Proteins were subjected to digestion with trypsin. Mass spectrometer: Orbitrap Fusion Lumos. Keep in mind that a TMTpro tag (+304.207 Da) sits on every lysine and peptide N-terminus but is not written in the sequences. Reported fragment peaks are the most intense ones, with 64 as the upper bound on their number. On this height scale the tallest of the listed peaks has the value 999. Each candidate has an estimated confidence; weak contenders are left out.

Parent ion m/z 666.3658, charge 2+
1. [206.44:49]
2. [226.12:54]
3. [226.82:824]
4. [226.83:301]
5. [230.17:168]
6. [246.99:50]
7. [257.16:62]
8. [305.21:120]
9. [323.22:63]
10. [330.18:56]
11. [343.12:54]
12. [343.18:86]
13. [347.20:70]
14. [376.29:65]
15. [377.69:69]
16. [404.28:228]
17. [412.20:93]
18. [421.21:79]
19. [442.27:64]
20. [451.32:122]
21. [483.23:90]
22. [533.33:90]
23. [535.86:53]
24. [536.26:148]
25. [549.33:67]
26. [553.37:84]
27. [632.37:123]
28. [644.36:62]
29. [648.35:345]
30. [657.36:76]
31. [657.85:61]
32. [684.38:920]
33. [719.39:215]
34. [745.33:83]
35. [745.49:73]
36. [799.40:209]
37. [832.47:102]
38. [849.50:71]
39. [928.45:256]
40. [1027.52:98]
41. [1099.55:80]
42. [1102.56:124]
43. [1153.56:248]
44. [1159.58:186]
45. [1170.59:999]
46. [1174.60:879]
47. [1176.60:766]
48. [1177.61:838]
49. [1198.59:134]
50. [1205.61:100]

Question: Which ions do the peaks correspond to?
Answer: y3 +ATR (347.20), y6 +ALH[+15.9949] (684.38), y7 +D (799.40), y8 +E (928.45), b1 +V (404.28), b2 +E (533.33), b3 +D (648.35), b4 +A (719.39), b5 +L (832.47), y3-NH3 (330.18), y4-NH3 (483.23), a1 (376.29), prec-H2O 2+ (657.36), prec-NH3 2+ (657.85), cleaved tag (305.21)

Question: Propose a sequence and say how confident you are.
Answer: VEDALH[+15.9949]ATR
Chance of being right: 90%
Runners-up: none

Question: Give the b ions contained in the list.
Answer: b1, b2, b3, b4 and b5.

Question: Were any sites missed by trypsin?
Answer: Missed cleavages: none.